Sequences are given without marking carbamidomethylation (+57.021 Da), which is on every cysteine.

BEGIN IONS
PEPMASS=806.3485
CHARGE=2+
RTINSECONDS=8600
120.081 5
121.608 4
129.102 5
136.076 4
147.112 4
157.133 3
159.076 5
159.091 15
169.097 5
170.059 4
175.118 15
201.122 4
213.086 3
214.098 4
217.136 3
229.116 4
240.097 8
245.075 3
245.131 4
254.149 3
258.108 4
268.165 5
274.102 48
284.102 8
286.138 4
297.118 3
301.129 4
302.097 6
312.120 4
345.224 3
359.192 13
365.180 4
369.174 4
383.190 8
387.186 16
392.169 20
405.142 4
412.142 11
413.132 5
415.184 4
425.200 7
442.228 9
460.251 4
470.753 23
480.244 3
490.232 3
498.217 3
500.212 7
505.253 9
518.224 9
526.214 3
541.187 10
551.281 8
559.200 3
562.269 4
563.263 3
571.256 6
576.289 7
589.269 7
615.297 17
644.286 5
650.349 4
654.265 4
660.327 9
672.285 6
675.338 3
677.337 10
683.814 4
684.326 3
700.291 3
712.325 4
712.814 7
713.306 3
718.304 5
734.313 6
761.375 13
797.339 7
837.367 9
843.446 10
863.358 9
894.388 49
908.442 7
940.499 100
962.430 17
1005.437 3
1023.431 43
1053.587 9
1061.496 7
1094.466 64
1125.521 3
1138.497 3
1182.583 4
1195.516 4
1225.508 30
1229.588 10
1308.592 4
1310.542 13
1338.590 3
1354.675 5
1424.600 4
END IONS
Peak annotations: 175.118 [y1 +R], 392.169 [y3 +GC], 505.253 [y4 +L], 576.289 [y5 +A], 677.337 [y6 +T], 837.367 [y7 +C], 894.388 [y8 +G], 1023.431 [y9 +E], 1094.466 [y10 +A], 1225.508 [y11 +M], 1338.590 [y12 +L], 159.076 [b2 +TG], 274.102 [b3 +D], 387.186 [b4 +L], 518.224 [b5 +M], 718.304 [b7 +AE], 369.174 [b4-H2O], 500.212 [b5-H2O], 571.256 [b6-H2O], 700.291 [b7-H2O], 359.192 [a4], 490.232 [a5], 797.339 [precursor-H2O++], 201.122 [internal DL-CO], 217.136 [internal LM-CO], 229.116 [internal DL], 240.097 [internal AEG-H2O], 245.131 [internal LM], 258.108 [internal AEG], 286.138 [internal GDL]
Peptide call: TGDLMAEGCTALGCR
Conf.: 99%
Modified residues: only the fixed ones; Formula: C62H106N20O24S3; Theoretical neutral mass: 1610.6851 Da; Mass error: -1.6 ppm; Intensity explained: 45%; Bonds covered: 12 of 14; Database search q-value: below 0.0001; Precursor neutral mass: 1610.682 Da; Residues whose order the peaks leave open: T1-G2, G13-C14

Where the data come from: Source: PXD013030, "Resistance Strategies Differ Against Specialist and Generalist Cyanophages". Experimental condition: organism: Synechococcus; treatment: cyanophage infection. The protein sample was treated with trypsin for digestion. MS instrument: Q Exactive | fragmentation: HCD.